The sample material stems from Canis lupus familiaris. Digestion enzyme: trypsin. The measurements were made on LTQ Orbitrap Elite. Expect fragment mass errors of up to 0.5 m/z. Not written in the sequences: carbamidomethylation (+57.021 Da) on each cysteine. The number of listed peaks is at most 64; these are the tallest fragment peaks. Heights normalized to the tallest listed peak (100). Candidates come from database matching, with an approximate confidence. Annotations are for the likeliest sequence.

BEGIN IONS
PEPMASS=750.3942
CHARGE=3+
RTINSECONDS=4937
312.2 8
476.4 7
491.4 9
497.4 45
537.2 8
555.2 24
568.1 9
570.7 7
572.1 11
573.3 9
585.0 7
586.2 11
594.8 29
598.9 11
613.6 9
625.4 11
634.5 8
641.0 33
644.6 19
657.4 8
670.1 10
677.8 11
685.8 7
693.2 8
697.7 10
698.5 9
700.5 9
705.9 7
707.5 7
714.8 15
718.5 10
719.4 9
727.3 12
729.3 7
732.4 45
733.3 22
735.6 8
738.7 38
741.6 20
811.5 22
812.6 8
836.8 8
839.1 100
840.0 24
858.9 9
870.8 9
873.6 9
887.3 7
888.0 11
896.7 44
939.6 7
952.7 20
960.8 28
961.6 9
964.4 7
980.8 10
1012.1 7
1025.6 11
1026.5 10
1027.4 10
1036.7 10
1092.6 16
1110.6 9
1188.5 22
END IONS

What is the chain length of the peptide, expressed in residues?
20 residues long.

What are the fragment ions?
312.2 → b3-H2O
497.4 → y4
555.2 → b5-H2O
598.9 → y10(2+)
625.4 → y5
634.5 → y11(2+)
641.0 → y17(3+)
670.1 → y12(2+)
707.5 → y19(3+)
811.5 → y6
812.6 → y6 M+1
839.1 → y15(2+)
896.7 → y16(2+)
939.6 → y7
960.8 → y17(2+)
964.4 → b9-H2O
1092.6 → b11-H2O
1110.6 → b11

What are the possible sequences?
EAEKDPQLAAGLSQWKPQPR
Reliability: 0.99

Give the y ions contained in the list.
y4, y5, y6, y7, y10, y11, y12, y15, y16, y17 and y19.

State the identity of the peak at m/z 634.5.
Ion y11(2+) is the peak at m/z 634.5: the last 11 residues (AGLSQWKPQPR), charge 2+.

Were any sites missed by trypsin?
1 left uncut: after K4.